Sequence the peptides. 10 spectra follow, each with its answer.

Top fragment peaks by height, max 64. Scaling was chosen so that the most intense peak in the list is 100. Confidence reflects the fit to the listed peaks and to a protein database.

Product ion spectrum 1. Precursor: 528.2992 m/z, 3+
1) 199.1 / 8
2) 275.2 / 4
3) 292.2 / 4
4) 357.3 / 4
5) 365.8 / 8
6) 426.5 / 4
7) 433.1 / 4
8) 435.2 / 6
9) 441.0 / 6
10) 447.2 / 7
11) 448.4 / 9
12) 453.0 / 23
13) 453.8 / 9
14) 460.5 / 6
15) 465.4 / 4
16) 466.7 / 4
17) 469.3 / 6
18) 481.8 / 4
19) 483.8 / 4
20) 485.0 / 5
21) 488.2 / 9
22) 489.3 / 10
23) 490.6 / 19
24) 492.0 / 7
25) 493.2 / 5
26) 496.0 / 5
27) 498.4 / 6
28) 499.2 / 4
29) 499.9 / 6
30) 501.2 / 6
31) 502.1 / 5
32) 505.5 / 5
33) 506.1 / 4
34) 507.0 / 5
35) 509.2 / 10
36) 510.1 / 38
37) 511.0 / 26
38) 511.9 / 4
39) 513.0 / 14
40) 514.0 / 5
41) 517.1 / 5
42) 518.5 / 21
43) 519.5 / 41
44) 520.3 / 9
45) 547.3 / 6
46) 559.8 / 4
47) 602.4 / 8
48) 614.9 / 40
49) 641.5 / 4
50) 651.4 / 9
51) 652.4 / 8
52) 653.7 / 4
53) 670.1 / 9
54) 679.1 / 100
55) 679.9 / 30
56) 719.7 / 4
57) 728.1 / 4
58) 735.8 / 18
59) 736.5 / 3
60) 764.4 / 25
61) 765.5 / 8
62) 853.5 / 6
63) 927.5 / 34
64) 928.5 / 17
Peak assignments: [(489.3, "y5"), (602.4, "y6"), (614.9, "y11(2+)"), (679.1, "y12(2+)"), (453.0, "y12(3+)"), (735.8, "y13(2+)"), (853.5, "b7"), (199.1, "a2"), (365.8, "y7(2+) or b9(3+)")]
Likeliest peptide: IIKGYYDKIGEVGK
Posterior probability: 90%
Precursor error: -0.6 ppm
Share of listed intensity explained: 30%
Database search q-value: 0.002

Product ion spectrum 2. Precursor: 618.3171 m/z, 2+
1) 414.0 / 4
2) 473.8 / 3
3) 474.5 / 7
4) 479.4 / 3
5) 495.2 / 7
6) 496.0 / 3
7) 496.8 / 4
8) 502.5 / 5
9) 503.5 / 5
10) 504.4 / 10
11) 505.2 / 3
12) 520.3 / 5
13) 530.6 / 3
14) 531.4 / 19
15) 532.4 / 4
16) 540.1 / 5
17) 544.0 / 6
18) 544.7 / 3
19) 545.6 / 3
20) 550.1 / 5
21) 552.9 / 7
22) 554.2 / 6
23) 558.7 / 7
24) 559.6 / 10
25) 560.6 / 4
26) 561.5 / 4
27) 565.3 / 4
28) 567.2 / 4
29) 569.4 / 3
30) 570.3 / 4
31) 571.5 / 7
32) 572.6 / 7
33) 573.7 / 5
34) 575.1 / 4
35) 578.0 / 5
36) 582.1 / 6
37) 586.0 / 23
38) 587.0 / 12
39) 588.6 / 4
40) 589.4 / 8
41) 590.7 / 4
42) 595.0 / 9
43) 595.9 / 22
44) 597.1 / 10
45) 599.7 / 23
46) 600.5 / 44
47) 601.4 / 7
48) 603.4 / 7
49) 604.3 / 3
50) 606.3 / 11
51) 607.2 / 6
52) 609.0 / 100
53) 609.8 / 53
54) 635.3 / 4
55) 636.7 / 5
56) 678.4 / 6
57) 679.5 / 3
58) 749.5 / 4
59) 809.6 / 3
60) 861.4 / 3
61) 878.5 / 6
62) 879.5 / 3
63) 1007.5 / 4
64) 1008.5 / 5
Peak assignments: [(531.4, "y5"), (678.4, "y6"), (749.5, "y7"), (878.5, "y8"), (1007.5, "y9"), (504.4, "y9(2+)"), (609.0, "precursor-18(2+)"), (532.4, "y5 isotope"), (679.5, "y6 isotope"), (879.5, "y8 isotope")]
Likeliest peptide: EVEEAFAKGQK
Posterior probability: 99%
Precursor error: +0.2 ppm
Share of listed intensity explained: 27%
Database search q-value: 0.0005

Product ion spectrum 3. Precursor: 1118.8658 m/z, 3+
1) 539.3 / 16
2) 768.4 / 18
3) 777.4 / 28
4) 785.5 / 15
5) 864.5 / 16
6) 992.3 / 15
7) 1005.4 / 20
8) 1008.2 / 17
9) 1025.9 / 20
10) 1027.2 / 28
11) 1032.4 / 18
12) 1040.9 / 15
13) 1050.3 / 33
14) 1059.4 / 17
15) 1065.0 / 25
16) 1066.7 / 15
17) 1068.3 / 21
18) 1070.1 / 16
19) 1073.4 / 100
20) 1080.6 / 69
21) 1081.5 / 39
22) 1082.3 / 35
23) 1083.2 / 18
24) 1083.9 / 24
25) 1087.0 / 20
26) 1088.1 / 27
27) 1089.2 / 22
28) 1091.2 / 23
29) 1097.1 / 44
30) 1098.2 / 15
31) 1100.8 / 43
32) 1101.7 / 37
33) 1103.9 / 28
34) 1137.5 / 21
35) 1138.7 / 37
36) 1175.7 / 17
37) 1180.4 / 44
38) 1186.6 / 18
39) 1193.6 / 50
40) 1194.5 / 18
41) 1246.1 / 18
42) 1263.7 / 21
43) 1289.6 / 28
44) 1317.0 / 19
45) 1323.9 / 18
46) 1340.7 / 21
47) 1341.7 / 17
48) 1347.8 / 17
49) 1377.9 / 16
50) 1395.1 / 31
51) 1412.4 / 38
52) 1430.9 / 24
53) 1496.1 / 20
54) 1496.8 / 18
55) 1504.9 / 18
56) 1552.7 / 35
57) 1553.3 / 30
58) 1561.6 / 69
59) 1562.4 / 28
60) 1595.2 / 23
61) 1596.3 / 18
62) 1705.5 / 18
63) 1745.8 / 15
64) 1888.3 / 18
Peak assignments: [(777.4, "y6"), (864.5, "y7"), (1080.6, "y9"), (1193.6, "y10"), (1340.7, "y11"), (1395.1, "y23(2+)"), (1008.2, "b18(2+)"), (1246.1, "b22(2+)"), (1289.6, "b23(2+)"), (1504.9, "b26(2+)"), (1561.6, "b27(2+)"), (1175.7, "y10-18"), (1186.6, "b21-18(2+)"), (539.3, "a6"), (1081.5, "y9 isotope"), (1194.5, "y10 isotope"), (1341.7, "y11 isotope")]
Likeliest peptide: GFGAYAPEKIIDNAYFEQFLDTSDEWISK
Posterior probability: 90%
Precursor error: -0.4 ppm
Share of listed intensity explained: 29%
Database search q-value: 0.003

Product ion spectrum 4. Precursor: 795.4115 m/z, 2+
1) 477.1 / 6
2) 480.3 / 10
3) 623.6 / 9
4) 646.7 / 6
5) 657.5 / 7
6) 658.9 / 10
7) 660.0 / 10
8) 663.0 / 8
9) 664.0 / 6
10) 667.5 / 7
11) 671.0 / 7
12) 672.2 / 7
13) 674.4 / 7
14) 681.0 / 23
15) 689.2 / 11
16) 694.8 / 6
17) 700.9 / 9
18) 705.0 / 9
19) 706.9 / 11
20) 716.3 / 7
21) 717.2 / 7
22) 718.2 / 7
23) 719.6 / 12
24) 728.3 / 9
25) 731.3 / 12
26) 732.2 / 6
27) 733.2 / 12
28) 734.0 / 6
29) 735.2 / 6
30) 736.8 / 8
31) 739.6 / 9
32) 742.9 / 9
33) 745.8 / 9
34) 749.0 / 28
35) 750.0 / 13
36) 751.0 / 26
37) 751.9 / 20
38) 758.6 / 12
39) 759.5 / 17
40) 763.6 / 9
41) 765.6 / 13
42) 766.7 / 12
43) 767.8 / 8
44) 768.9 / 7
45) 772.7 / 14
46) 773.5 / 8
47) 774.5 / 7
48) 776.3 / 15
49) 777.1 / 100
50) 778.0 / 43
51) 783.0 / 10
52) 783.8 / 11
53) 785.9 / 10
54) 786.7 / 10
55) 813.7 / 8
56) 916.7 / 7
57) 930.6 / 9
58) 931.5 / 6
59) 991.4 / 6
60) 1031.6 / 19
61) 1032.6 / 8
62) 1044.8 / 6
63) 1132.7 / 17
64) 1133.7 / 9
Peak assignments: [(480.3, "y4"), (916.7, "y8"), (1031.6, "y9"), (1132.7, "y10"), (623.6, "y11(2+)"), (681.0, "y12(2+)"), (674.4, "b7"), (786.7, "precursor-18(2+)"), (1032.6, "y9 isotope"), (1133.7, "y10 isotope")]
Likeliest peptide: TGADLTDLSHVYVAK
Posterior probability: 90%
Precursor error: -0.8 ppm
Share of listed intensity explained: 15%
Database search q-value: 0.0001

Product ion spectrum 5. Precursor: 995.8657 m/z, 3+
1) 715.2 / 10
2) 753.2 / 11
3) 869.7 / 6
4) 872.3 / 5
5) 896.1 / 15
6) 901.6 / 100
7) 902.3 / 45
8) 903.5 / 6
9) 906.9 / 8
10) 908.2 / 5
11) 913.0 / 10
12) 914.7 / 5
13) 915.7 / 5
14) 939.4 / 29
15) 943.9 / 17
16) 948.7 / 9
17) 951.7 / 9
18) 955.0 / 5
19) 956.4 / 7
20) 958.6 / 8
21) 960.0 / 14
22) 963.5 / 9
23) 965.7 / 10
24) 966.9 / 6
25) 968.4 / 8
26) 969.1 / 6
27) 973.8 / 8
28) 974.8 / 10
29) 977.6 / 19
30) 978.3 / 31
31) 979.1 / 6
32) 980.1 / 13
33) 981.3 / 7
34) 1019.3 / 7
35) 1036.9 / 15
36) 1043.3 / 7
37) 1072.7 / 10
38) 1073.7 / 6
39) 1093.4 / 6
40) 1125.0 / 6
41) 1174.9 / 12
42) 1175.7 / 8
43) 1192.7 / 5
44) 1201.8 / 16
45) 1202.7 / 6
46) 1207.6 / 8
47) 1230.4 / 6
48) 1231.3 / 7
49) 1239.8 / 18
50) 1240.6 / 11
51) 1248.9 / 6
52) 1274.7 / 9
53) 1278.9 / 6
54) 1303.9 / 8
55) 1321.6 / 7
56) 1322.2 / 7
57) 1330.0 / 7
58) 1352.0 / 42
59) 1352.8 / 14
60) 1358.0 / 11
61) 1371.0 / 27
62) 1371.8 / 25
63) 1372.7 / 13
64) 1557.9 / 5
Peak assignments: [(902.3, "y8"), (1072.7, "y10"), (1201.8, "y11"), (1330.0, "y12"), (715.2, "y13(2+)"), (943.9, "y18(2+)"), (1036.9, "y20(2+)"), (1093.4, "y21(2+)"), (1174.9, "y22(2+)"), (1352.0, "y25(2+)"), (901.6, "y25(3+)"), (939.4, "y26(3+)"), (914.7, "b8"), (1557.9, "b15"), (1248.9, "b24(2+)"), (948.7, "b18-18(2+)"), (1073.7, "y10 isotope"), (1202.7, "y11 isotope")]
Likeliest peptide: VALPKEYLGEGVADDVKEAVQNAVETLK
Posterior probability: 90%
Precursor error: +1.6 ppm
Share of listed intensity explained: 43%
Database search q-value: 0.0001

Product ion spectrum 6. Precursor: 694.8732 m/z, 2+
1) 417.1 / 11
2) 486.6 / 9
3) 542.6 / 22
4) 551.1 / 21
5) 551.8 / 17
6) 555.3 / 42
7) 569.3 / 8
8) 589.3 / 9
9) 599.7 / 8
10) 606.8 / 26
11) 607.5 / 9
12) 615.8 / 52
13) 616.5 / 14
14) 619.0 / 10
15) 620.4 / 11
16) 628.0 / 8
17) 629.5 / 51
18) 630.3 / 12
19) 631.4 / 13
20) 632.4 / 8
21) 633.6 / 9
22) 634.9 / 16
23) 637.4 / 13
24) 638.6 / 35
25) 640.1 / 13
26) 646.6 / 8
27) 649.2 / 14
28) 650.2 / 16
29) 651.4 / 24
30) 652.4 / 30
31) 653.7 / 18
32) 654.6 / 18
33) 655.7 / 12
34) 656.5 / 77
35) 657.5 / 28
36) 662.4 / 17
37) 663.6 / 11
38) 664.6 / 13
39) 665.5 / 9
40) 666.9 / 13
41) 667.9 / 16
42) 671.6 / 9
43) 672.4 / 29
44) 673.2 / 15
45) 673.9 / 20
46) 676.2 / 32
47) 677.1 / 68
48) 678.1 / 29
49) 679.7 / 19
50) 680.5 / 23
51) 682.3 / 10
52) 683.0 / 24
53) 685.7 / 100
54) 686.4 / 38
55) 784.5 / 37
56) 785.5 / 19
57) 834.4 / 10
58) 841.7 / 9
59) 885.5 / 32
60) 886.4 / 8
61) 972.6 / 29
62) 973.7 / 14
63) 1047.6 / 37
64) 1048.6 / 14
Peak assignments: [(555.3, "y5"), (656.5, "y6"), (784.5, "y7"), (885.5, "y8"), (972.6, "y9"), (615.8, "y11(2+)"), (651.4, "y12(2+)"), (417.1, "b4"), (834.4, "b8"), (1047.6, "b10"), (629.5, "b12(2+)"), (685.7, "precursor-18(2+)"), (657.5, "y6 isotope"), (785.5, "y7 isotope"), (886.4, "y8 isotope"), (973.7, "y9 isotope"), (1048.6, "b10 isotope")]
Likeliest peptide: SAEESTKTGRPII
Posterior probability: 99%
Precursor error: +0.8 ppm
Share of listed intensity explained: 42%
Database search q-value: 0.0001

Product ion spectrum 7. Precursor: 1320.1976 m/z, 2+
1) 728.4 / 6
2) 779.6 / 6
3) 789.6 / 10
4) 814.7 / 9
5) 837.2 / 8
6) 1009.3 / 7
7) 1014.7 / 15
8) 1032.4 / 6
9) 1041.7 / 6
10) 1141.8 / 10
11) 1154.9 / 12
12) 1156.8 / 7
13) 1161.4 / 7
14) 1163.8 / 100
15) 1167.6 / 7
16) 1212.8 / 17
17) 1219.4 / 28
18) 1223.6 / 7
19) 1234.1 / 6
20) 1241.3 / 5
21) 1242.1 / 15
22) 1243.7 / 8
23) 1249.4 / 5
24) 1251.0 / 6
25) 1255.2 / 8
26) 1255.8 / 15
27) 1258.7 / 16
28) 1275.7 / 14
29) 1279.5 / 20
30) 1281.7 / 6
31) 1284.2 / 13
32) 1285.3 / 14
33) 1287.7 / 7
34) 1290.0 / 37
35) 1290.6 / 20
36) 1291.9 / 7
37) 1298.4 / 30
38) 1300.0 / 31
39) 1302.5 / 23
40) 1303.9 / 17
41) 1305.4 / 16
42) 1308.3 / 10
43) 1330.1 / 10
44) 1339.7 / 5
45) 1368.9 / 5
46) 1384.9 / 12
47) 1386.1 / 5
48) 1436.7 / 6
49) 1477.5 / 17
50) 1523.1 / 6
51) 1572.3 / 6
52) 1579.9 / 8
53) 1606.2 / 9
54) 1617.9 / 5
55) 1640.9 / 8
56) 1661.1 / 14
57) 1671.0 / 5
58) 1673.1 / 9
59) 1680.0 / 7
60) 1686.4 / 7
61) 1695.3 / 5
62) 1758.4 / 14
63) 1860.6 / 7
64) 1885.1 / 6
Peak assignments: [(1673.1, "y15"), (837.2, "y15(2+)"), (1009.3, "y18(2+)"), (1163.8, "y21(2+)"), (1885.1, "y17-18"), (1339.7, "a13")]
Likeliest peptide: LAEPIVNTETGEIVVEEGTVLDRR
Posterior probability: 90%
Precursor error: -0.3 ppm
Share of listed intensity explained: 17%
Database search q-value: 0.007

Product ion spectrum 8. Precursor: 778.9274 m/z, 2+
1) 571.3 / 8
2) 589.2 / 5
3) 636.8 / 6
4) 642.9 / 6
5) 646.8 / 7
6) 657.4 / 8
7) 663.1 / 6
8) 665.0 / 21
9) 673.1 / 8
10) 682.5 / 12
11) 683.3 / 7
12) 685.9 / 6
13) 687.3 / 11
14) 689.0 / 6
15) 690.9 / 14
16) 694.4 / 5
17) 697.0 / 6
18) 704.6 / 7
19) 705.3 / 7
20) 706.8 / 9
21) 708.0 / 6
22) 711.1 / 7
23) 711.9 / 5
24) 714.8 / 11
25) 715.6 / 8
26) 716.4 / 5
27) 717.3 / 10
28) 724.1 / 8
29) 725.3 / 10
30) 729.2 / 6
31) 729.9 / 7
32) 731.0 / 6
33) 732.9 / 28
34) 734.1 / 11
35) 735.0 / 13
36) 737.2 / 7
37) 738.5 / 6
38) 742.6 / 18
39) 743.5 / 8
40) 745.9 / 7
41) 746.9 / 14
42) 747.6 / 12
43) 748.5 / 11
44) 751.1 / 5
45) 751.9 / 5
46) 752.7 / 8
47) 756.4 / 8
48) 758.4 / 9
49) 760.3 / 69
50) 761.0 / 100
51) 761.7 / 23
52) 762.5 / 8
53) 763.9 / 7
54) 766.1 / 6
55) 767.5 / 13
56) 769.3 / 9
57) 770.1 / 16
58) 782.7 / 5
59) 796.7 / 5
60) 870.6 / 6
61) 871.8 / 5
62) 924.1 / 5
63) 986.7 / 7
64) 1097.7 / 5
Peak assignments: [(571.3, "y7"), (1097.7, "y12"), (687.3, "b6"), (758.4, "b7"), (770.1, "precursor-18(2+)")]
Likeliest peptide: M(+15.99)KAINIALDGPAAAGK
Posterior probability: 90%
Precursor error: +0.7 ppm
Share of listed intensity explained: 7%
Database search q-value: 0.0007

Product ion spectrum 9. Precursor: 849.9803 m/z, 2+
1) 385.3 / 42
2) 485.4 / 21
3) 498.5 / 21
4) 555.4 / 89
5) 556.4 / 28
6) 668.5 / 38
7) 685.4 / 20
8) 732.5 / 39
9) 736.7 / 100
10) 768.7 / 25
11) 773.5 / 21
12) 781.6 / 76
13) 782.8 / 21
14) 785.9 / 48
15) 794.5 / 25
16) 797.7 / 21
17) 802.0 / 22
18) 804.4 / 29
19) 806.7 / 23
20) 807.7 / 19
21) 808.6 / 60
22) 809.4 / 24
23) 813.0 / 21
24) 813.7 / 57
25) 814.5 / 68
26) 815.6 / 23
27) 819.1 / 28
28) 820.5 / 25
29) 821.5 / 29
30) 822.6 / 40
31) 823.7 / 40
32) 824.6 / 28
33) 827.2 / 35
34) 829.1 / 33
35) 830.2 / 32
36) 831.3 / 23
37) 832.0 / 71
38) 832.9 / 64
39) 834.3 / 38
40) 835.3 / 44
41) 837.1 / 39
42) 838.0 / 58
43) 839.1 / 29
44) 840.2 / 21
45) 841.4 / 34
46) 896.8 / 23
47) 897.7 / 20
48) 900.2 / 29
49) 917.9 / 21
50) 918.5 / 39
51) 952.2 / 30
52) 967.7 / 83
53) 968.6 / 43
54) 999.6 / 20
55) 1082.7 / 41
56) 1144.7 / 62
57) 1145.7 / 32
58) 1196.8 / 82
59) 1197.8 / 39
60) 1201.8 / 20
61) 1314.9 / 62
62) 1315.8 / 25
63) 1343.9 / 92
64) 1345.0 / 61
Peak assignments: [(385.3, "y3"), (498.5, "y4"), (555.4, "y5"), (668.5, "y6"), (781.6, "y7"), (896.8, "y8"), (967.7, "y9"), (1082.7, "y10"), (1196.8, "y11"), (1343.9, "y12"), (736.7, "y13(2+)"), (814.5, "y15(2+)"), (732.5, "b7"), (918.5, "b9"), (1144.7, "b11"), (1201.8, "b12"), (1314.9, "b13"), (485.4, "b5-18"), (841.4, "precursor-18(2+)"), (556.4, "y5 isotope"), (782.8, "y7 isotope"), (968.6, "y9 isotope"), (1145.7, "b11 isotope"), (1197.8, "y11 isotope"), (1315.8, "b13 isotope"), (1345.0, "y12 isotope")]
Likeliest peptide: AGVKFNDADLIGLPLR
Posterior probability: 99%
Precursor error: -0.2 ppm
Share of listed intensity explained: 51%
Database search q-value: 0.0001

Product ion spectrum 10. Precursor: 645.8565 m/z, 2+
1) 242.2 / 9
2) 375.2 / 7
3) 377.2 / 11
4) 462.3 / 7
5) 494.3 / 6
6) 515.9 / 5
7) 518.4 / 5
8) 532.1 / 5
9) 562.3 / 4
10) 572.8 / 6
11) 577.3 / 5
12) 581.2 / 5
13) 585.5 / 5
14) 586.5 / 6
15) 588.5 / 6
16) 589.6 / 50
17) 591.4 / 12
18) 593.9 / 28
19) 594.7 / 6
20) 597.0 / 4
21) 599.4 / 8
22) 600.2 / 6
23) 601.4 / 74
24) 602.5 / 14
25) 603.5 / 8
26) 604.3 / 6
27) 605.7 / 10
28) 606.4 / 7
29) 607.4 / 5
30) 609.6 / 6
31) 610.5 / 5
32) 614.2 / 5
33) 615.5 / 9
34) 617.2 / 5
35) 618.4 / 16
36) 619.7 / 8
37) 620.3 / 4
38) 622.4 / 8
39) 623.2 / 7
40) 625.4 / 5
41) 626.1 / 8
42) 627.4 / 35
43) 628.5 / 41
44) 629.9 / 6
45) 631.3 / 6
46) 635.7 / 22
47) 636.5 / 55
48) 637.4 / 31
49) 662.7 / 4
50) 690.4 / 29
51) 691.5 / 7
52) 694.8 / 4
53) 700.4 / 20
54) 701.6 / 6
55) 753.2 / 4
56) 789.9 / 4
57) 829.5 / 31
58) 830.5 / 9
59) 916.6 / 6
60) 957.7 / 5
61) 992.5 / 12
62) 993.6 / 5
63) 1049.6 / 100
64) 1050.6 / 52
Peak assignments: [(375.2, "y3"), (601.4, "y5"), (700.4, "y6"), (829.5, "y7"), (992.5, "y8"), (1049.6, "y9"), (589.6, "y10(2+)"), (242.2, "b2"), (462.3, "b4"), (591.4, "b5"), (690.4, "b6"), (916.6, "b8"), (636.5, "precursor-18(2+)"), (602.5, "y5 isotope"), (691.5, "b6 isotope"), (701.6, "y6 isotope"), (830.5, "y7 isotope"), (993.6, "y8 isotope"), (1050.6, "y9 isotope")]
Likeliest peptide: LKGYEVPELSR
Posterior probability: 99%
Precursor error: +0.4 ppm
Share of listed intensity explained: 56%
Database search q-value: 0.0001

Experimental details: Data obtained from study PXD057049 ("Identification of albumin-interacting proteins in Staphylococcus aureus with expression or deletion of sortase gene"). Sample organism: Staphylococcus aureus. Recorded for this sample: genotype: wild type; treatment: albumin bait; extract: albumin pull-down. Cleavage enzyme: trypsin. Spectra were acquired by CID fragmentation; the instrument was LTQ Orbitrap Elite. Fragments were measured at unit resolution, so match them within 0.5 m/z.